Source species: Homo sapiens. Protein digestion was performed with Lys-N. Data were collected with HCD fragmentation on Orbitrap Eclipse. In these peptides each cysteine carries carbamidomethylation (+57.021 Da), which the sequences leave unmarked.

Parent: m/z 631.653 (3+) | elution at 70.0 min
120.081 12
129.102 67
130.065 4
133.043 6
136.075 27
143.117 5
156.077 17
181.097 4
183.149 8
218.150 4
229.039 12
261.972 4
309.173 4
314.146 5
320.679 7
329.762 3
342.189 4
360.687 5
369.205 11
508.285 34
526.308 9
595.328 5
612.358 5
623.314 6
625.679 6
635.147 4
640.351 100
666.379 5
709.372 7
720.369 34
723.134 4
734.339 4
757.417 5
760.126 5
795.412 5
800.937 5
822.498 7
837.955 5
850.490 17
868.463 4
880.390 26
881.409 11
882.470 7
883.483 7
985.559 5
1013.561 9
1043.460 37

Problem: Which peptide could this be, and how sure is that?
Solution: RNALANPLYCPDYRIG - 99%

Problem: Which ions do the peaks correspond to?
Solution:
508.285: y4
623.314: y5
720.369: y6
360.687: y6 2+
880.390: y7
1043.460: y8
342.189: b3
526.308: b5
640.351: b6
320.679: b6 2+
369.205: b7 2+
850.490: b8
1013.561: b9
612.358: a6
822.498: a8
985.559: a9
133.043: imm(C(cam))
136.075: imm(Y)

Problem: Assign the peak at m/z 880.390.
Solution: m/z: 880.390 | Ion: y7 | Description: the last 7 residues (CPDYRIG), charge 1+